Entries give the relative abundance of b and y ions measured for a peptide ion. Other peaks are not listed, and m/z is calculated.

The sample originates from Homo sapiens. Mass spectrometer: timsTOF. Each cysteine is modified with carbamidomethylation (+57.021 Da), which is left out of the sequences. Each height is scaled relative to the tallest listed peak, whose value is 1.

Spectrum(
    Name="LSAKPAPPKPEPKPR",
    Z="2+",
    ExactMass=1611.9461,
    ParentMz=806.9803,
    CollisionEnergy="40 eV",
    ms2={272.172: (0.755, "y2"), 497.308: (0.363, "b5"), 497.319: (0.430, "y4"), 568.345: (0.637, "b6"), 890.546: (0.341, "b9"), 948.562: (0.207, "y8"), 1045.615: (1.000, "y9"), 1116.641: (0.348, "b11"), 1116.652: (0.148, "y10"), 1213.694: (0.148, "b12"), 1213.705: (0.274, "y11")}
)

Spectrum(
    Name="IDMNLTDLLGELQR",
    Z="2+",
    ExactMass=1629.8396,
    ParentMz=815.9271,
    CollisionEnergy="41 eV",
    ms2={303.178: (0.332, "y2"), 360.159: (0.620, "b3"), 416.262: (0.358, "y3"), 474.202: (0.296, "b4"), 545.304: (0.496, "y4"), 587.286: (0.398, "b5"), 602.326: (1.000, "y5"), 688.333: (0.473, "b6"), 715.410: (0.168, "y6"), 803.360: (0.381, "b7"), 828.494: (0.828, "y7"), 916.444: (0.124, "b8"), 943.521: (0.655, "y8"), 1029.529: (0.354, "b9"), 1044.568: (0.588, "y9"), 1157.652: (0.221, "y10"), 1215.593: (0.279, "b11"), 1271.695: (0.173, "y11")}
)

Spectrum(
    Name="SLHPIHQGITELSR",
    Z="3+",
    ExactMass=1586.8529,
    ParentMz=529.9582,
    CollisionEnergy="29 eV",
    ms2={338.182: (0.490, "b3"), 375.235: (0.295, "y3"), 435.733: (0.443, "b8++"), 504.278: (0.396, "y4"), 520.778: (0.846, "y9++"), 548.319: (0.510, "b5"), 577.320: (0.718, "y10++"), 605.325: (1.000, "y5"), 607.320: (0.597, "b11++"), 625.846: (0.611, "y11++"), 685.378: (0.624, "b6"), 694.376: (0.490, "y12++"), 718.409: (0.429, "y6"), 775.431: (0.591, "y7"), 870.458: (0.436, "b8"), 903.489: (0.611, "y8"), 1040.548: (0.201, "y9"), 1153.632: (0.564, "y10")}
)

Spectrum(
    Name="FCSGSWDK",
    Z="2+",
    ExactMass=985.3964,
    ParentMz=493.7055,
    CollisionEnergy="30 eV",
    ms2={262.140: (0.024, "y2"), 395.138: (0.059, "b3"), 448.219: (0.382, "y3"), 535.251: (0.338, "y4"), 592.273: (0.279, "y5"), 679.305: (1.000, "y6"), 839.335: (0.568, "y7"), 840.298: (0.077, "b7")}
)

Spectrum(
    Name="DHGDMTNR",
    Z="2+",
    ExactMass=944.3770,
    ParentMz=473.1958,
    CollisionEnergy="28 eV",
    ms2={425.142: (0.691, "b4"), 521.250: (0.236, "y4"), 556.182: (0.282, "b5"), 636.277: (0.300, "y5"), 693.298: (1.000, "y6"), 830.357: (0.555, "y7")}
)

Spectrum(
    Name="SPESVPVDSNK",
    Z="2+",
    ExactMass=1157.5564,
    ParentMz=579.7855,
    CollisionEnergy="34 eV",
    ms2={314.135: (0.746, "b3"), 401.167: (0.746, "b4"), 500.235: (1.000, "b5"), 562.283: (0.856, "y5"), 659.336: (0.949, "y6"), 758.404: (0.695, "y7"), 974.479: (0.458, "y9")}
)

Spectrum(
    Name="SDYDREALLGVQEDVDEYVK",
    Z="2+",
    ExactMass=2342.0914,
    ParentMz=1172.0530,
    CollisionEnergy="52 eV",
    ms2={246.181: (0.496, "y2"), 409.245: (0.649, "y3"), 538.287: (0.812, "y4"), 637.258: (0.615, "b5"), 752.383: (0.256, "y6"), 867.409: (0.778, "y7"), 950.421: (1.000, "b8"), 1063.505: (0.641, "b9"), 1124.511: (0.649, "y9"), 1219.595: (0.718, "b11")}
)

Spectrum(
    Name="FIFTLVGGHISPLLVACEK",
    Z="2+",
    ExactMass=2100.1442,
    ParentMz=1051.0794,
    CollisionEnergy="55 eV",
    ms2={261.160: (0.431, "b2"), 408.228: (0.479, "b3"), 436.186: (0.587, "y3"), 507.223: (1.000, "y4"), 509.276: (0.365, "b4"), 606.292: (0.455, "y5"), 622.360: (0.365, "b5"), 719.376: (0.234, "y6"), 721.428: (0.335, "b6"), 832.460: (0.156, "y7"), 835.471: (0.263, "b8"), 929.512: (0.455, "y8"), 972.530: (0.395, "b9"), 1016.544: (0.162, "y9"), 1085.614: (0.329, "b10"), 1129.629: (0.299, "y10"), 1172.646: (0.234, "b11"), 1266.688: (0.275, "y11"), 1323.709: (0.180, "y12"), 1380.730: (0.132, "y13"), 1382.783: (0.222, "b13"), 1479.799: (0.120, "y14"), 1495.867: (0.132, "b14")}
)

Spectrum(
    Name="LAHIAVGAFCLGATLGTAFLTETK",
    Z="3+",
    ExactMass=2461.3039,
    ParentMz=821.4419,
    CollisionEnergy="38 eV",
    ms2={322.187: (0.902, "b3"), 662.398: (1.000, "b7"), 809.440: (1.000, "y7"), 880.504: (0.361, "b9"), 967.509: (0.803, "y9"), 1040.535: (0.508, "b10")}
)

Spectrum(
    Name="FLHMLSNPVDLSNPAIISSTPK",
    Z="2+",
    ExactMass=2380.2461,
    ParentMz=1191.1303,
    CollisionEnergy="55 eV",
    ms2={398.219: (0.948, "b3"), 432.245: (0.594, "y4"), 519.277: (0.938, "y5"), 529.259: (1.000, "b4"), 632.361: (0.615, "y6"), 642.343: (0.740, "b5"), 729.375: (0.500, "b6"), 745.445: (0.896, "y7"), 843.418: (0.219, "b7"), 913.535: (0.521, "y9"), 1538.842: (0.333, "y15")}
)

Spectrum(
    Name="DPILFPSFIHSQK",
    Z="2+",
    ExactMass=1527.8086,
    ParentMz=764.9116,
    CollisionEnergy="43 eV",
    ms2={326.171: (0.393, "b3"), 362.203: (0.504, "y3"), 439.255: (0.761, "b4"), 499.262: (1.000, "y4"), 586.324: (0.957, "b5"), 612.346: (0.419, "y5"), 759.415: (0.521, "y6"), 943.500: (0.453, "y8"), 1090.568: (0.983, "y9"), 1167.620: (0.461, "b10"), 1203.652: (0.308, "y10")}
)

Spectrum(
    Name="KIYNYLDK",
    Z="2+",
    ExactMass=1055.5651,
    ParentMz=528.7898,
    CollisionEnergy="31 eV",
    ms2={262.140: (0.443, "y2"), 375.224: (0.779, "y3"), 519.293: (0.721, "b4"), 538.287: (0.467, "y4"), 652.330: (0.377, "y5"), 682.356: (0.688, "b5"), 815.393: (1.000, "y6"), 910.467: (0.287, "b7"), 928.477: (0.353, "y7")}
)